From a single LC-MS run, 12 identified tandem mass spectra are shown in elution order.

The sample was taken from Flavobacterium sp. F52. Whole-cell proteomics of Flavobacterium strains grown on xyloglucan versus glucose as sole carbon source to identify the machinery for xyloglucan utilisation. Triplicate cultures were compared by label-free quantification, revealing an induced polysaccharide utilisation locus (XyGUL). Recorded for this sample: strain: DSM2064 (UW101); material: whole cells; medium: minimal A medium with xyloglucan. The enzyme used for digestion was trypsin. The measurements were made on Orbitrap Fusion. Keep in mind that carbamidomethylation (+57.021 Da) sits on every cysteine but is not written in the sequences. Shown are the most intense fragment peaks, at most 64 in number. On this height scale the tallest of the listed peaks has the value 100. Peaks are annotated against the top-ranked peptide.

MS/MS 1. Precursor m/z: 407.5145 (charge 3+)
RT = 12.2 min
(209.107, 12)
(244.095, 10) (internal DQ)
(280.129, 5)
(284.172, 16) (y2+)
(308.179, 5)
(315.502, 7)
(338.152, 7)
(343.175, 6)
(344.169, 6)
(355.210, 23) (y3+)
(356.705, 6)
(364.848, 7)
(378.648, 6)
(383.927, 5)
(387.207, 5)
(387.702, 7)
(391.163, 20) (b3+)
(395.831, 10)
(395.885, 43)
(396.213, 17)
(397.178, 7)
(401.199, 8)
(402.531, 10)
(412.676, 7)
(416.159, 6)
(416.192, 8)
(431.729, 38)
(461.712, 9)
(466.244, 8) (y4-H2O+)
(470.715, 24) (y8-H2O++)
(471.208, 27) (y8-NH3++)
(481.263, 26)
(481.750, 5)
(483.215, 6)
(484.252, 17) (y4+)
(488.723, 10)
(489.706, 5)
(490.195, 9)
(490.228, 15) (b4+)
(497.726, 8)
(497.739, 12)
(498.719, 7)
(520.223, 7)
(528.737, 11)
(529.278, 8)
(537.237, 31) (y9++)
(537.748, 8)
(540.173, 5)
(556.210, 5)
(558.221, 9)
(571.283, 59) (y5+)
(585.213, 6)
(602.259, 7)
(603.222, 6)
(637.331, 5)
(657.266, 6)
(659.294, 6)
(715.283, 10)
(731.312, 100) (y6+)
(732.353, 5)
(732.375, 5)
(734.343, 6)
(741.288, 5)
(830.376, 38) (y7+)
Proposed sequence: FDQVCSEAHK, high
Calculated mass: 1219.5292 Da
Cleavages seen: 7 of 9
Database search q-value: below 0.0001
Precursor neutral mass: 1219.522 Da

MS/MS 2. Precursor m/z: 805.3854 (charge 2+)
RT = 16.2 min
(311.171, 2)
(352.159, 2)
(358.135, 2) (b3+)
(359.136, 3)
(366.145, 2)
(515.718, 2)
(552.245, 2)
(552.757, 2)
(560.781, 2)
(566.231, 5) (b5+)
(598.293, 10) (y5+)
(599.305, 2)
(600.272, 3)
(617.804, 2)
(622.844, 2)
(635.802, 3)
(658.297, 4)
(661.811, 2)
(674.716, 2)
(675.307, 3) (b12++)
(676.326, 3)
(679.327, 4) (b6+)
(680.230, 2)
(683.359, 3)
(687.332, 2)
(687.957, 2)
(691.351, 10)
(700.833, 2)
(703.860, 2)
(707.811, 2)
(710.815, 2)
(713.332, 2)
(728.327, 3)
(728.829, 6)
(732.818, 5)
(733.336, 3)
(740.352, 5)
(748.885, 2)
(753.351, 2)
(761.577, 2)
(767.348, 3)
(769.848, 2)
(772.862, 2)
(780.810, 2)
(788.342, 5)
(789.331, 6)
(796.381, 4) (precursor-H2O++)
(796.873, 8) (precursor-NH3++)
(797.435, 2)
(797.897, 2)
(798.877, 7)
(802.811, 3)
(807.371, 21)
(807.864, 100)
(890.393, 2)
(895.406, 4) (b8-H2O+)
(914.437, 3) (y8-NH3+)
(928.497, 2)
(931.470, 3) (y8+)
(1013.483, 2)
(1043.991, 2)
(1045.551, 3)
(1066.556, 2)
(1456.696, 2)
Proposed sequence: NDQAHISFVHEANK, fairly high
Calculated mass: 1608.7645 Da
Cleavages seen: 5 of 13
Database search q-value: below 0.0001
Precursor neutral mass: 1608.756 Da

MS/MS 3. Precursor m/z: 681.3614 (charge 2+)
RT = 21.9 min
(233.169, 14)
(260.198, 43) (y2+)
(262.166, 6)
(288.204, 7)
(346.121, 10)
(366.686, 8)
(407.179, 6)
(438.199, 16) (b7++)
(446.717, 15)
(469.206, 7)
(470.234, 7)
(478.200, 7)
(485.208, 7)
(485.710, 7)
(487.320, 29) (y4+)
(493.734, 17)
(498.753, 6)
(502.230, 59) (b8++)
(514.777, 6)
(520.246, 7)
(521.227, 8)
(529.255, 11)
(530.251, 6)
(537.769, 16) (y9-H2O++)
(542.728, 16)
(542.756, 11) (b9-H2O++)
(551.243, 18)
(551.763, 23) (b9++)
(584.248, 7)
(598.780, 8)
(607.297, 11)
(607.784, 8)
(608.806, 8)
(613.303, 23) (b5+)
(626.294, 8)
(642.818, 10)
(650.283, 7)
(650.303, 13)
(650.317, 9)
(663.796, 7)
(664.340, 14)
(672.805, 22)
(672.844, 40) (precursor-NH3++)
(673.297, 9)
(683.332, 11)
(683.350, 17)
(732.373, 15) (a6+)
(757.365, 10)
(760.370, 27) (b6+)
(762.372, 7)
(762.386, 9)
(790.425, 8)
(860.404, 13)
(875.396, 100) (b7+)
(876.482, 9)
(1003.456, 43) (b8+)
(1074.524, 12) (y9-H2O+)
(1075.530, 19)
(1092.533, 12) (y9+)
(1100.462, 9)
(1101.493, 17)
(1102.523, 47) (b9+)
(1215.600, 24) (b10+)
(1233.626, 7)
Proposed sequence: LRDNNFDQVIK, high
Calculated mass: 1360.7099 Da
Cleavages seen: 7 of 10
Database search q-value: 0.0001
Precursor neutral mass: 1360.708 Da

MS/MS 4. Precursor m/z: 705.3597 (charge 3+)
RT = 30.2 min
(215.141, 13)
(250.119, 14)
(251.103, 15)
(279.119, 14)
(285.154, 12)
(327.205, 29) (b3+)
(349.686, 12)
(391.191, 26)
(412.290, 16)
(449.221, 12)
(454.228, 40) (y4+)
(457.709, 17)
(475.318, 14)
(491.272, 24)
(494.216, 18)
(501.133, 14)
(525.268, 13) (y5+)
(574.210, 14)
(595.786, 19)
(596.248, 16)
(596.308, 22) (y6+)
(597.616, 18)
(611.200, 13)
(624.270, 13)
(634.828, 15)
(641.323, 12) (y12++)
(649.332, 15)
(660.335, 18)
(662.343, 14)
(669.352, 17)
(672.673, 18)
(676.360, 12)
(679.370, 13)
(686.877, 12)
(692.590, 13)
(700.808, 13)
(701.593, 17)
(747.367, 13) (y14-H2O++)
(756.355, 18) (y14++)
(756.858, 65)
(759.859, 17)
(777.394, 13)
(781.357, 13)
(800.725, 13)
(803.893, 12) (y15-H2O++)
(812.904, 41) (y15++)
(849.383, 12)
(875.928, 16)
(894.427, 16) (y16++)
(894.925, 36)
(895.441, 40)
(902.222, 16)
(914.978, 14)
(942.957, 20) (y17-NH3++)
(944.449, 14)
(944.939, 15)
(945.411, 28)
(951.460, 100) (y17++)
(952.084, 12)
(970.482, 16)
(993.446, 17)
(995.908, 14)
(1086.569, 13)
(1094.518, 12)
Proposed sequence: VINYITEEGKEEIAASYGK, fairly high
Calculated mass: 2113.0579 Da
Cleavages seen: 8 of 18
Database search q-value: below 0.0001
Precursor neutral mass: 2113.057 Da

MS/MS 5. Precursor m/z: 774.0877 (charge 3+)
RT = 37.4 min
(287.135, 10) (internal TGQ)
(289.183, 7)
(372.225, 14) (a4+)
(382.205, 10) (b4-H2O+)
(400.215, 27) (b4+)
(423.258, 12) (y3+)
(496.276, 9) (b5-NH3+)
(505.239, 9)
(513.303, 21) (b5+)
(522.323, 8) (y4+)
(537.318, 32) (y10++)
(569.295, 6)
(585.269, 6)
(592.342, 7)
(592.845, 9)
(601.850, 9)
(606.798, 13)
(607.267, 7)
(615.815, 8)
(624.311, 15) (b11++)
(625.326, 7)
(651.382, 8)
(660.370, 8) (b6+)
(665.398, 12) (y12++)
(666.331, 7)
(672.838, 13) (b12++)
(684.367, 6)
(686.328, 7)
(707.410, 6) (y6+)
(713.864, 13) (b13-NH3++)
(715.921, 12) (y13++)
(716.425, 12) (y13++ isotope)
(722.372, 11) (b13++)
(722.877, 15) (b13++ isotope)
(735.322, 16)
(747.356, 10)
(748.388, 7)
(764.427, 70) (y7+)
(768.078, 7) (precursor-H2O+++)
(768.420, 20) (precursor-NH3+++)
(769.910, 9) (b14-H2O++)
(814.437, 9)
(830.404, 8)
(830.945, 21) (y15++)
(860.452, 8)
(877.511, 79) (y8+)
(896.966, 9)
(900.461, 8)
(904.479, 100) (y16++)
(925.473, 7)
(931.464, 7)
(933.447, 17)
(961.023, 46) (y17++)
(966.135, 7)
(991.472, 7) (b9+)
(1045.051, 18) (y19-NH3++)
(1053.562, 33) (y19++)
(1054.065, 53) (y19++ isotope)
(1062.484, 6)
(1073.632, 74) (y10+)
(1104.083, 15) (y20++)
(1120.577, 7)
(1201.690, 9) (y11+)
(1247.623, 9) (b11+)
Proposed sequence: LTGQIFDDTKQPVIGANVYIK, high
Calculated mass: 2319.2474 Da
Cleavages seen: 15 of 20
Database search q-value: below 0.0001
Precursor neutral mass: 2319.241 Da

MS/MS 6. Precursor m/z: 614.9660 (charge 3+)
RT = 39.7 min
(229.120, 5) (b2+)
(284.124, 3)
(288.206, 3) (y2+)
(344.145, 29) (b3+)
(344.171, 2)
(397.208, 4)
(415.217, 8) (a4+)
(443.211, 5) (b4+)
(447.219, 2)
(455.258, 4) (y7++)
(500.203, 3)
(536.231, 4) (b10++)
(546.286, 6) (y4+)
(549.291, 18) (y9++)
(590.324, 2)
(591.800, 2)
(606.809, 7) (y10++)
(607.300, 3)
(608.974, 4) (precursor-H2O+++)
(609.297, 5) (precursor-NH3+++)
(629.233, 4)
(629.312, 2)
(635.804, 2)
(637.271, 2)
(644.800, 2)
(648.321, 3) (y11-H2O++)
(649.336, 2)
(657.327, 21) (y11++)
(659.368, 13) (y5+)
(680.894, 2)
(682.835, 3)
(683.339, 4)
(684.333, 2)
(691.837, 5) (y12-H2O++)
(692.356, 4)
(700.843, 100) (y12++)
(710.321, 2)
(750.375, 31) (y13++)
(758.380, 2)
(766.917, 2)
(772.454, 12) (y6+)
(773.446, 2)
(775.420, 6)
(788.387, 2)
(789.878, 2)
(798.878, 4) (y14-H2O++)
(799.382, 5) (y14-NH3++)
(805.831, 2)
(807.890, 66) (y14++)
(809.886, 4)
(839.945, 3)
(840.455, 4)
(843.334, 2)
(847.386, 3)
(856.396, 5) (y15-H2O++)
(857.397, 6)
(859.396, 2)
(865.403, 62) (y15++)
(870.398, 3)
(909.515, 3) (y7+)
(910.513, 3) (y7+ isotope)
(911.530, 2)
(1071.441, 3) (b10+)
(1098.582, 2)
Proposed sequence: LDDVSTDGMHLIEEIR, high
Calculated mass: 1841.8829 Da
Cleavages seen: 12 of 15
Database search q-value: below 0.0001
Precursor neutral mass: 1841.876 Da

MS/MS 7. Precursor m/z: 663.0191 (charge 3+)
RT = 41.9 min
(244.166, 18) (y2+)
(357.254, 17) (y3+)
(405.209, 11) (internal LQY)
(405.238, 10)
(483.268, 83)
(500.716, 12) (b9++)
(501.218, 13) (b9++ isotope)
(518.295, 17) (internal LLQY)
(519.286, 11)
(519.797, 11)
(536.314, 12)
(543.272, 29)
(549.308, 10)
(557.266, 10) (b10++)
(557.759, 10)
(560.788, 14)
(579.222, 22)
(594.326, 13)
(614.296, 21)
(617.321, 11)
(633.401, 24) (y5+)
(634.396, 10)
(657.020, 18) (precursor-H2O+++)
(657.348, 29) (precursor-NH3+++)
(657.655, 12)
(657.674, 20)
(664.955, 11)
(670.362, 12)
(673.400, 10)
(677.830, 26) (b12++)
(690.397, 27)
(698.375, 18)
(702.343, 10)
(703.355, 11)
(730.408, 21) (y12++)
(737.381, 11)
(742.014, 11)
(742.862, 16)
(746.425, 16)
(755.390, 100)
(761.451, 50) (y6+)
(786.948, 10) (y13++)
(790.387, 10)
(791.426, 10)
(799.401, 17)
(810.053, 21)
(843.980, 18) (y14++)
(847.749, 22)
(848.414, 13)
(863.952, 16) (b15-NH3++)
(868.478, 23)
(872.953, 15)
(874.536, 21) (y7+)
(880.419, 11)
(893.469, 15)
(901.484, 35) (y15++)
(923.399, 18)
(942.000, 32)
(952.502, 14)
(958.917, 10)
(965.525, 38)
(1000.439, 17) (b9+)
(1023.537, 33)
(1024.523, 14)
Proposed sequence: NADNIDKDNLLQYIIPK, high
Calculated mass: 1986.0422 Da
Cleavages seen: 10 of 16
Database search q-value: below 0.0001
Precursor neutral mass: 1986.035 Da

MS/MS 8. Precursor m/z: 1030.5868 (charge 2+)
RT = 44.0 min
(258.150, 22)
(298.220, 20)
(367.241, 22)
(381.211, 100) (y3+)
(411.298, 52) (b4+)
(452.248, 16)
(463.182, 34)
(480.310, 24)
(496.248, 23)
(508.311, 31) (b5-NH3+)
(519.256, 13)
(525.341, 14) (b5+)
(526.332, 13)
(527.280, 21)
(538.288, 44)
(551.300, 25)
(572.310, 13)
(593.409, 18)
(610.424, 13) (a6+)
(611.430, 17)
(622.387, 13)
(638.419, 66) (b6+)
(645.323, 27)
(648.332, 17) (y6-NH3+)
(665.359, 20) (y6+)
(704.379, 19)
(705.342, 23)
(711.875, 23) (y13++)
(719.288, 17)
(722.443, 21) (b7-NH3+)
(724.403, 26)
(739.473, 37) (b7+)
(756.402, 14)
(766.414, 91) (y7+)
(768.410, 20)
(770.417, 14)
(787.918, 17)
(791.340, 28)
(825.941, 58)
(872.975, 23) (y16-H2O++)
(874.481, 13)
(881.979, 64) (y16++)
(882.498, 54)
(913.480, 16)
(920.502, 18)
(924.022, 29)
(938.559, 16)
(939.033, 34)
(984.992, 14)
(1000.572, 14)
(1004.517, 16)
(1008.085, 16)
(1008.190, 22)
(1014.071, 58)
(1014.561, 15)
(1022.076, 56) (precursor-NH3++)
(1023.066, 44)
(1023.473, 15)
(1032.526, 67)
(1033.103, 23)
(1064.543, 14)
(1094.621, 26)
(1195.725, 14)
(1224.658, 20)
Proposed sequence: LAILNLTNNTLLTNAVSFK, fairly high
Calculated mass: 2059.1677 Da
Cleavages seen: 8 of 18
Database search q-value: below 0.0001
Precursor neutral mass: 2059.159 Da

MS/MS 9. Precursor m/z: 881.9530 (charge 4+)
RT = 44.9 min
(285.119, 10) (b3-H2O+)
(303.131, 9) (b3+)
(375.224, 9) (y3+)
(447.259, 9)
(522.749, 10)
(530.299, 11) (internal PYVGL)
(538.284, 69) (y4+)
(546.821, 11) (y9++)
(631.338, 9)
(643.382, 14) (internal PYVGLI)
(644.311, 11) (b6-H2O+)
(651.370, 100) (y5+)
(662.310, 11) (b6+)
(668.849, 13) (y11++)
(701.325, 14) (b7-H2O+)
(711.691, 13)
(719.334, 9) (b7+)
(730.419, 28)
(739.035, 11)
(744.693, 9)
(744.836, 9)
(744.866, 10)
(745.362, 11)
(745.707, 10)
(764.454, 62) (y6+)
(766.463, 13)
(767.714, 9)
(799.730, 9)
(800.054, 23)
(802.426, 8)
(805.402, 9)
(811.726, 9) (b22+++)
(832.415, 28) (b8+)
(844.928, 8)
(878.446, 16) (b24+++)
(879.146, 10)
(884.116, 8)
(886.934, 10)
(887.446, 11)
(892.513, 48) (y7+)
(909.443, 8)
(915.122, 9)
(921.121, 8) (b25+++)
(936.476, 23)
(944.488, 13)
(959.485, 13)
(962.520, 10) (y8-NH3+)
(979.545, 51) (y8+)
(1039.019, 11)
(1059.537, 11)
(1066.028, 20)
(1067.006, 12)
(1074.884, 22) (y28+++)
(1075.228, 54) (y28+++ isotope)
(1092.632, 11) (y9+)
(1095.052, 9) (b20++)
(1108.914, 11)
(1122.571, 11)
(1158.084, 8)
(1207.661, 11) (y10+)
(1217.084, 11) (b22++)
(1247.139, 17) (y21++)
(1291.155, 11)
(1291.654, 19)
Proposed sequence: NSTPYVGLISPPPHHDIYSIEDLSQLIYDLK, fairly high
Calculated mass: 3523.7875 Da
Cleavages seen: 14 of 30
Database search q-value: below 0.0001
Precursor neutral mass: 3523.783 Da

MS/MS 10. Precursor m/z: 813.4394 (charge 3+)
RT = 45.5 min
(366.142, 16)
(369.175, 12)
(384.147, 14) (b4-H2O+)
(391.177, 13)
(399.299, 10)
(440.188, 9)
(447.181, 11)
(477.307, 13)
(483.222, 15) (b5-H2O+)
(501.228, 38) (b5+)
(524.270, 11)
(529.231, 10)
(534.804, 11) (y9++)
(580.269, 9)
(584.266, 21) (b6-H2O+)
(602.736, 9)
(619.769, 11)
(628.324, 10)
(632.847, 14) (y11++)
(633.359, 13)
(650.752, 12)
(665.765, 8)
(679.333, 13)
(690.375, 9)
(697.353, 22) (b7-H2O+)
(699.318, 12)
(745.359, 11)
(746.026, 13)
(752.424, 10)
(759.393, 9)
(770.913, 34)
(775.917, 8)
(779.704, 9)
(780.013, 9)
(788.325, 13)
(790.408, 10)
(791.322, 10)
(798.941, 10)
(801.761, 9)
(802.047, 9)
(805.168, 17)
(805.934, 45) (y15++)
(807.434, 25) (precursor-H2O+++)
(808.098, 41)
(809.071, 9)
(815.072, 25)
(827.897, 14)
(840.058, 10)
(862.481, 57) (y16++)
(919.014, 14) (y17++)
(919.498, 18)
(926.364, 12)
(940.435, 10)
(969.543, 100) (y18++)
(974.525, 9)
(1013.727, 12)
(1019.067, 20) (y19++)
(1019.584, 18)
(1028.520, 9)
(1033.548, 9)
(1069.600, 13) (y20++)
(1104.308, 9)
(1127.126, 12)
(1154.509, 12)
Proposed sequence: EGNTVTIIAFGAPVHWALETLAK, fairly high
Calculated mass: 2437.3005 Da
Cleavages seen: 8 of 22
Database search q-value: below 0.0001
Precursor neutral mass: 2437.296 Da

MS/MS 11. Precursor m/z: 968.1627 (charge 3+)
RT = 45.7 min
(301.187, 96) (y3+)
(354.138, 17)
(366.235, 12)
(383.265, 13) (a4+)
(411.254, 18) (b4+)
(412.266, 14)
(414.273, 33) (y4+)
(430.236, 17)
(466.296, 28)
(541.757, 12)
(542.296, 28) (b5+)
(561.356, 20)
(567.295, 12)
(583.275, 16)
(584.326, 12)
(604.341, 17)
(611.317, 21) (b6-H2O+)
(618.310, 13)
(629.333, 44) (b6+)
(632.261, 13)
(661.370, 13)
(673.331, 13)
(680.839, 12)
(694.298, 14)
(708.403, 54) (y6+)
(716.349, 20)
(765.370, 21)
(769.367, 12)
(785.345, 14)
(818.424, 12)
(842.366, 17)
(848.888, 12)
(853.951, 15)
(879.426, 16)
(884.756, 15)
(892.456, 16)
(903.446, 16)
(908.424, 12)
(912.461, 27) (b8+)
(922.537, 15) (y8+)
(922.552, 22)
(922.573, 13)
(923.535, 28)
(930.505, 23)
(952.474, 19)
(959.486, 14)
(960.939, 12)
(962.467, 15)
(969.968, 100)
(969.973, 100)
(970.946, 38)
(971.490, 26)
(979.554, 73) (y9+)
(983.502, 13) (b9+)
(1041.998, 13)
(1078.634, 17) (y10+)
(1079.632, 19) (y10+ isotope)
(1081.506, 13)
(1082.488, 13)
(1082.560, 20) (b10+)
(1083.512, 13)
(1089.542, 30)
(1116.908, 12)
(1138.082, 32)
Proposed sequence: LSPLMSPWAVDAQGNEQVGTLFFLPGK, fairly high
Calculated mass: 2901.4735 Da
Cleavages seen: 12 of 26
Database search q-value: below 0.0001
Precursor neutral mass: 2901.466 Da

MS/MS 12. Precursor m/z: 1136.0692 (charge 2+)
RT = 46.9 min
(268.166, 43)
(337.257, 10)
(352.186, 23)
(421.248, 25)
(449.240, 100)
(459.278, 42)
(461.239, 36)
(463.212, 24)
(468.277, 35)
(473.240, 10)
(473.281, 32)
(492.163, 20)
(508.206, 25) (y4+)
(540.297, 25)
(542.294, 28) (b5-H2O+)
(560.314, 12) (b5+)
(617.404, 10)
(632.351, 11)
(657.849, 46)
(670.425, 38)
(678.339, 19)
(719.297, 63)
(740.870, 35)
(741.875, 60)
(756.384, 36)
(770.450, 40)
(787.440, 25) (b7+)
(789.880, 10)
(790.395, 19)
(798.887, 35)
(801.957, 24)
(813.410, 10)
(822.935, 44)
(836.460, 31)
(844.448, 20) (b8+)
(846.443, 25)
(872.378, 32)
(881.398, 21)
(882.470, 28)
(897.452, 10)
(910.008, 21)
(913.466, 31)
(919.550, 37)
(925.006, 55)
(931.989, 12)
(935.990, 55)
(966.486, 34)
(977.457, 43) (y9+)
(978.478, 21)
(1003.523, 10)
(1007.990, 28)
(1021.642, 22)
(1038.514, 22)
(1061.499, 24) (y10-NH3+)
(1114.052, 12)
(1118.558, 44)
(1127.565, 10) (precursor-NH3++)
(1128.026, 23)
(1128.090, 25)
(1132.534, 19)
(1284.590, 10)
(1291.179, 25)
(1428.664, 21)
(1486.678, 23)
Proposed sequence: TPLFTVQGYVSTLLDGAMDDK, fairly high
Calculated mass: 2270.1141 Da
Cleavages seen: 5 of 20
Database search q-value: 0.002
Precursor neutral mass: 2270.124 Da